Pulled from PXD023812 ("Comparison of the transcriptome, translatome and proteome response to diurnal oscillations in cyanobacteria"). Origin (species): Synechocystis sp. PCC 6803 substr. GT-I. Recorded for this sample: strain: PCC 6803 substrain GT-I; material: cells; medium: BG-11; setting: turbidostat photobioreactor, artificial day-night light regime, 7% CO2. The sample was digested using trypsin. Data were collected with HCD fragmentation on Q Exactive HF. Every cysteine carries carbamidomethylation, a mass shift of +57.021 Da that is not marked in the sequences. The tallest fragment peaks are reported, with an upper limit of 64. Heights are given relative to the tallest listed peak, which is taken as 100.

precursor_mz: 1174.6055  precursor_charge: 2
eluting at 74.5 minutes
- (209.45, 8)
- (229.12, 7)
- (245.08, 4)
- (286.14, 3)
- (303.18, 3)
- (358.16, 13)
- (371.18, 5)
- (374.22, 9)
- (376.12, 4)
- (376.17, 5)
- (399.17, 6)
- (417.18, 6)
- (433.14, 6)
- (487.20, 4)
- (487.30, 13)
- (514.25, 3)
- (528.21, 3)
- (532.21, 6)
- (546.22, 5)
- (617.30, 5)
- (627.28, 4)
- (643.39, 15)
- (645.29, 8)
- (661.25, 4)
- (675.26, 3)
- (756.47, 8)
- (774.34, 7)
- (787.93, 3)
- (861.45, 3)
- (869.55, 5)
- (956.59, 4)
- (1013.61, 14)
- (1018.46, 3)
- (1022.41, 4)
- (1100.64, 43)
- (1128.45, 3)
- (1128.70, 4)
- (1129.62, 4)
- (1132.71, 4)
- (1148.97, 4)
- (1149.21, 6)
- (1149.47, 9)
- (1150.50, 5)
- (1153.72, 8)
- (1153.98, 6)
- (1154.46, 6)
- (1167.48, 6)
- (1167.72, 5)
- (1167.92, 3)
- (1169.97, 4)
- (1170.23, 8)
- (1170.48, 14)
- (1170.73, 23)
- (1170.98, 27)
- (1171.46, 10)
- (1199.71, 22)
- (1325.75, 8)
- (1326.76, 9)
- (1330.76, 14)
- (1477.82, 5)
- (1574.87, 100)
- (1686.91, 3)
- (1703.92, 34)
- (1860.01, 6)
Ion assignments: 229.12 b2; 245.08 int DE; 286.14 int GVE; 303.18 y2; 358.16 b3; 374.22 y3; 376.12 int DEM; 376.17 int PFM; 417.18 int EMGV; 433.14 int DEMG; 487.30 y4; 528.21 b5-H2O; 546.22 b5; 617.30 a6; 627.28 b6-H2O; 643.39 y6; 645.29 b6; 756.47 y7; 774.34 b7; 787.93 y15(2+); 869.55 y8; 956.59 y9; 1013.61 y10; 1018.46 b9; 1100.64 y11; 1199.71 y12; 1330.76 y13; 1477.82 y14; 1574.87 y15; 1703.92 y16; 1860.01 y18
Peptide call: LDEMGVEPFMVSGSLLGVLAQR (very strong, 99%)
Mods: none | Formula: C103H170N26O32S2 | Mass error: +2.1 ppm | Share of listed intensity explained: 63% | Bond coverage: 18 of 21 | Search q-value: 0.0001 | Protein match: General secretion pathway protein E (gspE, Q55155) | Location: 481-502 | Species: Synechocystis sp.